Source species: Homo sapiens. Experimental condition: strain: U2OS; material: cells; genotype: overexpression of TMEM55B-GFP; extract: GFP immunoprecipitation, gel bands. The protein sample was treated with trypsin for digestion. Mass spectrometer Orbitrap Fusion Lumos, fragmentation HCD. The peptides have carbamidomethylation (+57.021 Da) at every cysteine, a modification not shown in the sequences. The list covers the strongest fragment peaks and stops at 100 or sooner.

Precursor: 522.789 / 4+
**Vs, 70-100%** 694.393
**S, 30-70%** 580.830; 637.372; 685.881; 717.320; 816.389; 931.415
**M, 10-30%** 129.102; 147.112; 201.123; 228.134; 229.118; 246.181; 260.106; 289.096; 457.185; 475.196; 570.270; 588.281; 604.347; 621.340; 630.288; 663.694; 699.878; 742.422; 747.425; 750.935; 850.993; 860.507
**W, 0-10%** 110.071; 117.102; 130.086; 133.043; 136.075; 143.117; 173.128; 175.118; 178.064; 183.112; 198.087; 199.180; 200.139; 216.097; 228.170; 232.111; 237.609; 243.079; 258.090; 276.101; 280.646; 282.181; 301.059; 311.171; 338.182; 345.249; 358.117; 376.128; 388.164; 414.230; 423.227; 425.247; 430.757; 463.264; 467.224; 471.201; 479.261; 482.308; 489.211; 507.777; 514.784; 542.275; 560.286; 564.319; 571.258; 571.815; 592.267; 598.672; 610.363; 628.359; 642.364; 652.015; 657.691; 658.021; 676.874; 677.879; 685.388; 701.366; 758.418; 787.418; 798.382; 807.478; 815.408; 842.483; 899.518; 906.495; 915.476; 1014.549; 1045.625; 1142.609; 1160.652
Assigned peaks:
147.112: y1+
246.181: y2+
345.249: y3+
173.128: y3++
482.308: y4+
610.363: y5+
747.425: y6+
860.507: y7+
430.757: y7++
1045.625: y9+
1160.652: y10+
580.830: y10++
637.372: y11++
425.247: y11+++
694.393: y12++
463.264: y12+++
750.935: y13++
807.478: y14++
850.993: y15++
663.694: y17+++
260.106: b2+
388.164: b3+
475.196: b4+
588.281: b5+
701.366: b6+
815.408: b7+
129.102: y1-H2O+
130.086: y1-NH3+
228.170: y2-H2O+
685.388: y12-H2O++
685.881: y12-NH3++
742.422: y13-NH3++
842.483: y15-NH3++
457.185: b4-H2O+
570.270: b5-H2O+
571.258: b5-NH3+
798.382: b7-NH3+
232.111: a2+
560.286: a5+
183.112: internal SL-H2O
198.087: internal QS-H2O
200.139: internal IN-CO
201.123: internal SL
216.097: internal QS
228.134: internal IN
229.118: internal LD
289.096: internal CQ
358.117: internal CQS-H2O
376.128: internal CQS
489.211: internal CQSL
110.071: Imm-H
133.043: Imm-C(cam)
Best hit: VCQSLINLDGKLHQHVVK [very high, 99%]
Modifications: only the fixed ones; Chemical formula: C91H154N28O26S; Theoretical neutral mass: 2087.1310 Da; Intensity explained: 67%; Source protein: Type 2 phosphatidylinositol 4,5-bisphosphate 4-phosphatase (PIP4P2, Q8N4L2); Residues: 60-77; Organism: Homo sapiens; Precursor neutral mass: 2087.127 Da